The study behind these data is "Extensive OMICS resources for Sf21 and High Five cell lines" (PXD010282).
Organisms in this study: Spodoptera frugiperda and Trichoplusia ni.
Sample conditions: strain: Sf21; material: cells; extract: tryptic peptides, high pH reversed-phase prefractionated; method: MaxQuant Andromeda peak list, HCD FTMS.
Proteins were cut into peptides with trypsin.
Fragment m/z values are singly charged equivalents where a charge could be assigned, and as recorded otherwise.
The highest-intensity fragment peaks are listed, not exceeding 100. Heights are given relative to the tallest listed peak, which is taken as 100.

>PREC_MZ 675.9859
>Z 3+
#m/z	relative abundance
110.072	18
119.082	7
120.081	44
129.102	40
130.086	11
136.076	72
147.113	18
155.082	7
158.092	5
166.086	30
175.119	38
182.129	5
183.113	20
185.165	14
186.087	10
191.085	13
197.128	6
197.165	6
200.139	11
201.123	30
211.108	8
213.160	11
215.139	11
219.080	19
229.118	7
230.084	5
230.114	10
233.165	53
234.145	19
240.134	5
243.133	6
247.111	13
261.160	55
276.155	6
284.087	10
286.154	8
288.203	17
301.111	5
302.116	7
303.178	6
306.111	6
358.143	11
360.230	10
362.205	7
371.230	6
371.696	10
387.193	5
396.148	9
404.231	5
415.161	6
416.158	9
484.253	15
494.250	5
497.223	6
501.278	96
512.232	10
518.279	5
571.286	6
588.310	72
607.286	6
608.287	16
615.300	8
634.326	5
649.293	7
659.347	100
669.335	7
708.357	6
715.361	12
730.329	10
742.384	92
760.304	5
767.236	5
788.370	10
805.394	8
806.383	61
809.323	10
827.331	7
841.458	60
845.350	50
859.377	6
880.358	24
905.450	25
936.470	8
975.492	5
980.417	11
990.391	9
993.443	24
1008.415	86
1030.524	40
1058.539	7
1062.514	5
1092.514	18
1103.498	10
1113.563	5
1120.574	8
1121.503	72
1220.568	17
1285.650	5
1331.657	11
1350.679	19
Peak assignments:
| m/z | ion |
|---|---|
| 175.12 | y1 +R |
| 303.18 | y2 +Q |
| 501.28 | y4 +PT |
| 588.31 | y5 +S |
| 659.35 | y6 +A |
| 806.38 | y7 +M[Oxidation] |
| 905.45 | y8 +V |
| 371.23 | b3 +KLE |
| 615.30 | b5 +ED |
| 730.33 | b6 +D |
| 845.35 | b7 +D |
| 1008.42 | b8 +Y |
| 1121.50 | b9 +L |
| 1220.57 | b10 +V |
| 158.09 | y1-NH3 |
| 286.15 | y2-NH3 |
| 484.25 | y4-NH3 |
| 571.29 | y5-NH3 |
| 742.38 | y7-CH4SO |
| 788.37 | y7-H2O |
| 841.46 | y8-CH4SO |
| 1103.50 | b9-H2O |
| 980.42 | a8 |
| 185.17 | internal LV-CO |
| 191.09 | internal M[Oxidation]A-CO |
| 213.16 | internal LV |
| 215.14 | internal LE-CO |
| 219.08 | internal M[Oxidation]A |
| 230.11 | internal TQ |
| 243.13 | internal LE |
| 247.11 | internal VM[Oxidation] |
| 306.11 | internal M[Oxidation]AS |
| 136.08 | imm. Y |
Top hit: KLEEDDDYLVM[Oxidation]ASPTQR (confident)
Mods: oxidation on M11; Share of listed intensity explained: 55%; Measured neutral mass: 2024.936 Da